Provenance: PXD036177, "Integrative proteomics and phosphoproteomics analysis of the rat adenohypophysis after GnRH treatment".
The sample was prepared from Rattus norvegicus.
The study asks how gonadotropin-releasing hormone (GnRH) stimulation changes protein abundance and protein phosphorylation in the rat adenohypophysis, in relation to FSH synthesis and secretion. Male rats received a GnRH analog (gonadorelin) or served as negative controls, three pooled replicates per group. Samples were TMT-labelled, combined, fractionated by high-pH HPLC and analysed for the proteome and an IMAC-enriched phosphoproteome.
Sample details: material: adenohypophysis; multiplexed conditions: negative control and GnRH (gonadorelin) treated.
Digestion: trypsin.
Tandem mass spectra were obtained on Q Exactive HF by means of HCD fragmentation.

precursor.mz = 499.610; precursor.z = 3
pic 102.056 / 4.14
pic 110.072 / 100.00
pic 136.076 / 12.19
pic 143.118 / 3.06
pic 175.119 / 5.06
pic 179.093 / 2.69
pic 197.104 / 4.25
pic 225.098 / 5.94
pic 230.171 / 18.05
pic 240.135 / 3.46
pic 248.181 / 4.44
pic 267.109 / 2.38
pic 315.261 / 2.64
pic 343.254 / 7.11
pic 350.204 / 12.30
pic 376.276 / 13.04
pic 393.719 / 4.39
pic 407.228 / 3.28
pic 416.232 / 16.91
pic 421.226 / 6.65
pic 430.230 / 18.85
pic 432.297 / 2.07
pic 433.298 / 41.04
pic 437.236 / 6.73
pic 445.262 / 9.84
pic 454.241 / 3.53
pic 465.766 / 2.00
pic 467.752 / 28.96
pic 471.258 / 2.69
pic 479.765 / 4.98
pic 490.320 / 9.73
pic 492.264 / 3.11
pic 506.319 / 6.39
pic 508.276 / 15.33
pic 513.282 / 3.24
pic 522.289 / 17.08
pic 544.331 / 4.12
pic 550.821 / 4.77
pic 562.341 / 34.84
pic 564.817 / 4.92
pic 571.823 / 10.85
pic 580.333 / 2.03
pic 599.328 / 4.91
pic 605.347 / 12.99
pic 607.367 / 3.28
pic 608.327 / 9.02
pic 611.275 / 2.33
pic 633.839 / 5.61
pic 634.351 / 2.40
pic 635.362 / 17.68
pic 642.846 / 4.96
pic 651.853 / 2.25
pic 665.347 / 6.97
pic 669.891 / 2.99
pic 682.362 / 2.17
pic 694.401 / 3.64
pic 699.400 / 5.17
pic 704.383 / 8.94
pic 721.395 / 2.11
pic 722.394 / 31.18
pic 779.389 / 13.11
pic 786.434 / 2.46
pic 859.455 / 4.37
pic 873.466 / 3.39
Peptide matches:
1. [+229.1629]-GSAYGNIDNK[+229.1629] - probable, 90%
PTMs: a TMT 6/10/11-plex tag on the N-terminus and a TMT 6/10/11-plex tag on K10
Calculated monoisotopic mass: 1495.8037 Da
Intensity explained: 17%
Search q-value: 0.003
Protein: 1-acyl-sn-glycerol-3-phosphate acyltransferase delta (Agpat4, Q924S1)
Neutral mass: 1495.808 Da
Peak identities: 230.171 whole tag | 779.389 b(6) | 376.276 y(1) | 605.347 y(3) | 136.076 Y immonium | 445.262 b(3) | 490.320 y(2) | 608.327 b(4) | 665.347 b(5) | 580.333 a(4)